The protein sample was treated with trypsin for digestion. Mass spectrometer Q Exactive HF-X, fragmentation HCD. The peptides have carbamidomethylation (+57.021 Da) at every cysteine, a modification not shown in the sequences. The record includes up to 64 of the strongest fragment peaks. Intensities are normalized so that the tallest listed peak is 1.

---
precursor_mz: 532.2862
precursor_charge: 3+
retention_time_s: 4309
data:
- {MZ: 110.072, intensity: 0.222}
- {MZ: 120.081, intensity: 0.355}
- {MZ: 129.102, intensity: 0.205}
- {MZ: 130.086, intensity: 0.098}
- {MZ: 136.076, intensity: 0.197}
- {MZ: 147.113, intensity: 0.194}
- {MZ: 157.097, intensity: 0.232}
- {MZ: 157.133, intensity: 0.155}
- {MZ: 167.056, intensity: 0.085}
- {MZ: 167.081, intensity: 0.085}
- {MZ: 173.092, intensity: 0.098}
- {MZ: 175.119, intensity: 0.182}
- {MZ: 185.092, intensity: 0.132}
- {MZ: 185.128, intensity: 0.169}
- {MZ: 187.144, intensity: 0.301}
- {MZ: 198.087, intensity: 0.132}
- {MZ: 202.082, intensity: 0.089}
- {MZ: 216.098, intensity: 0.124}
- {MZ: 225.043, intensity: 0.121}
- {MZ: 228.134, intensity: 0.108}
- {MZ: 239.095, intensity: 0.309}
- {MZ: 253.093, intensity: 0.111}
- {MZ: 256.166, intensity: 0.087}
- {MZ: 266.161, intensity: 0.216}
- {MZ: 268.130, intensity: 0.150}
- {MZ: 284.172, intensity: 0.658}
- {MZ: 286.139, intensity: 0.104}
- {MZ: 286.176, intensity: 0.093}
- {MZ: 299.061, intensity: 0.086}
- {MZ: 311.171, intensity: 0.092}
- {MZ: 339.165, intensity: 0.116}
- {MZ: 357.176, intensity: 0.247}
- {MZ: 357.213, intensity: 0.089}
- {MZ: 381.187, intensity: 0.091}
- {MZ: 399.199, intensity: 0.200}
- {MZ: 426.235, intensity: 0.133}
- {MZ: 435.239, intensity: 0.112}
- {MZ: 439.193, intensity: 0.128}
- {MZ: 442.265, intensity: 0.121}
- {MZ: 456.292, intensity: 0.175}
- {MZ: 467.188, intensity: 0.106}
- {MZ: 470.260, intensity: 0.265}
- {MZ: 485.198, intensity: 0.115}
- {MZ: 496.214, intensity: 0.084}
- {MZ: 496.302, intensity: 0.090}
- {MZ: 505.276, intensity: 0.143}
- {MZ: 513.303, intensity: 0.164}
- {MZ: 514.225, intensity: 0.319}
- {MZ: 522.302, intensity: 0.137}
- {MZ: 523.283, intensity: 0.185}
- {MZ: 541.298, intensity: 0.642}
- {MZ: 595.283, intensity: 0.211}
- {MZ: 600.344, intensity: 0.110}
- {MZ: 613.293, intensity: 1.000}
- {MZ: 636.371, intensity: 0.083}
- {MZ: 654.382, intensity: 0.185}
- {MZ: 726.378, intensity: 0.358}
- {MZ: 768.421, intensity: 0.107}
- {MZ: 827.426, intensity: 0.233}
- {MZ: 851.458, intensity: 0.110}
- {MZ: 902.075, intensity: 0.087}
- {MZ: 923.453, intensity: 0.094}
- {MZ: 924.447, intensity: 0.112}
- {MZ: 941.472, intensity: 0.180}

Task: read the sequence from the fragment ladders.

Precursor m/z 532.2862 at 3+ works out to 1593.837 Da neutral mass.

The y ladder begins at 19.018 (water plus a proton) and is read from the C-terminus:
y1 147.113: +128.095 = K
y2 284.172: +137.059 = H
y3 399.199: +115.027 = D
y4 514.225: +115.026 = D
y5 613.293: +99.068 = V
y6 726.378: +113.085 = L/I
y7 827.426: +101.048 = T
y8 941.472: +114.046 = N
Step from the final y ion to the whole peptide (MH+): 653.37 = a stretch of undetermined residues

The b-ion series, read from the N-terminus, with a start of 1.007 (one proton):
b2 185.092: +184.085 = a mass that would fit P + S
b3 286.139: +101.047 = T
b4 357.176: +71.037 = A
b5 470.260: +113.084 = L/I
b6 541.298: +71.038 = A
b7 654.382: +113.084 = L/I
b8 768.421: +114.039 = N

These steps get as far as [184.085]TALALNTLVDDHK, leaving the gaps open. L stands for leucine or isoleucine, which have the same mass.

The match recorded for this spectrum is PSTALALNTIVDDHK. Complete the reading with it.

PS accounts for the 184.085 gap (calc. 184.085).
Whole peptide: calculated 1593.836 Da, measured 1593.837.

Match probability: 99%
Peak labels:
110.072 → imm(H)
129.102 → y1-H2O
130.086 → y1-NH3
147.113 → y1
157.097 → a2
157.133 → internal AL-CO
167.081 → b2-H2O
173.092 → internal TA
185.092 → b2
185.128 → internal AL
198.087 → internal NT-H2O
216.098 → internal NT
228.134 → internal LN
253.093 → internal DH
256.166 → internal ALA
266.161 → y2-H2O
268.130 → b3-H2O
284.172 → y2
286.139 → b3
286.176 → internal TAL
339.165 → b4-H2O
357.176 → b4
357.213 → internal TALA
381.187 → y3-H2O
399.199 → y3
442.265 → a5
467.188 → internal VDDH
470.260 → b5
496.214 → y4-H2O
513.303 → a6
514.225 → y4
523.283 → b6-H2O
541.298 → b6
595.283 → y5-H2O
613.293 → y5
636.371 → b7-H2O
654.382 → b7
726.378 → y6
768.421 → b8
827.426 → y7
851.458 → b9-H2O
923.453 → y8-H2O
924.447 → y8-NH3
941.472 → y8